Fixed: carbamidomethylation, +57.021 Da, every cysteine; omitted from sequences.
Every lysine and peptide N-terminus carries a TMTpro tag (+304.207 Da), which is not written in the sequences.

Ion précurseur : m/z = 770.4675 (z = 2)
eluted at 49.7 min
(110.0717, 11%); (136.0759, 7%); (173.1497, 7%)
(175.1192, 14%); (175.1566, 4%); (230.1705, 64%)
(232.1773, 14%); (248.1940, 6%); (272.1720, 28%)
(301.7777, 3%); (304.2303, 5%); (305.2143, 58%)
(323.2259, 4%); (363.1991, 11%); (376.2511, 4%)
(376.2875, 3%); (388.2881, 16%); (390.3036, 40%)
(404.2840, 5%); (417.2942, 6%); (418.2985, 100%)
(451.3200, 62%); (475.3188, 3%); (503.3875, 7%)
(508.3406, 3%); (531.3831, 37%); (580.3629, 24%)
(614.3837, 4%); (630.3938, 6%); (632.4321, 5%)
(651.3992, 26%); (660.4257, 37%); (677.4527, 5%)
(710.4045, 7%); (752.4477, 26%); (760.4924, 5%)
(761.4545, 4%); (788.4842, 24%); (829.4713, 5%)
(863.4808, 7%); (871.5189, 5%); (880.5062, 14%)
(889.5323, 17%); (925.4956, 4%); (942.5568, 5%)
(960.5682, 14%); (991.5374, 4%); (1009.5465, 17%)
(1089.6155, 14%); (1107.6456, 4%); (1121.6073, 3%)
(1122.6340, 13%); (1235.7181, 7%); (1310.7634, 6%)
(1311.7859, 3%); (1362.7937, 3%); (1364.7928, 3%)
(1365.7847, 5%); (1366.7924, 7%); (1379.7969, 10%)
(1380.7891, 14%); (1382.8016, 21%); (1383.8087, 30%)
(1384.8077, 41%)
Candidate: LIEQTAEK (prob. 0.99)
Formula: C56[13C]14H120N12[15N]4O21
Theoretical neutral mass: 1538.9165 Da
Precursor error: +2.6 ppm
Intensity explained: 58%
Bonds covered: 7 of 7
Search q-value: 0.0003
Protein match: Protein FREE1 (FREE1, Q9ASS2)
Residues the ladder does not order: none
Ion assignments:
(110.0717, 11%) ?; (136.0759, 7%) ?; (173.1497, 7%) ?
(175.1192, 14%) ?; (175.1566, 4%) ?; (230.1705, 64%) ?
(232.1773, 14%) ?; (248.1940, 6%) ?; (272.1720, 28%) ?
(301.7777, 3%) ?; (304.2303, 5%) ?; (305.2143, 58%) tag ion
(323.2259, 4%) ?; (363.1991, 11%) ?; (376.2511, 4%) ?
(376.2875, 3%) ?; (388.2881, 16%) ?; (390.3036, 40%) a1+
(404.2840, 5%) ?; (417.2942, 6%) ?; (418.2985, 100%) b1+
(451.3200, 62%) y1+; (475.3188, 3%) ?; (503.3875, 7%) a2+
(508.3406, 3%) ?; (531.3831, 37%) b2+; (580.3629, 24%) y2+
(614.3837, 4%) ?; (630.3938, 6%) ?; (632.4321, 5%) a3+
(651.3992, 26%) y3+; (660.4257, 37%) b3+; (677.4527, 5%) ?
(710.4045, 7%) ?; (752.4477, 26%) y4+; (760.4924, 5%) a4+
(761.4545, 4%) prec-H2O++; (788.4842, 24%) b4+; (829.4713, 5%) ?
(863.4808, 7%) y5-NH3+; (871.5189, 5%) b5-H2O+; (880.5062, 14%) y5+
(889.5323, 17%) b5+; (925.4956, 4%) ?; (942.5568, 5%) b6-H2O+
(960.5682, 14%) b6+; (991.5374, 4%) y6-H2O+; (1009.5465, 17%) y6+
(1089.6155, 14%) b7+; (1107.6456, 4%) ?; (1121.6073, 3%) ?
(1122.6340, 13%) y7+; (1235.7181, 7%) ?; (1310.7634, 6%) ?
(1311.7859, 3%) ?; (1362.7937, 3%) ?; (1364.7928, 3%) ?
(1365.7847, 5%) ?; (1366.7924, 7%) ?; (1379.7969, 10%) ?
(1380.7891, 14%) ?; (1382.8016, 21%) ?; (1383.8087, 30%) ?
(1384.8077, 41%) ?

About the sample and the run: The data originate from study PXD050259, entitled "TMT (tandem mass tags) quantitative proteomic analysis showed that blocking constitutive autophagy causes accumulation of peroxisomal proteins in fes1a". Biological source: Arabidopsis thaliana. Recorded for this sample: material: seedlings; medium: MS solid medium. The proteins underwent trypsin digestion. Acquired on Q Exactive HF with HCD.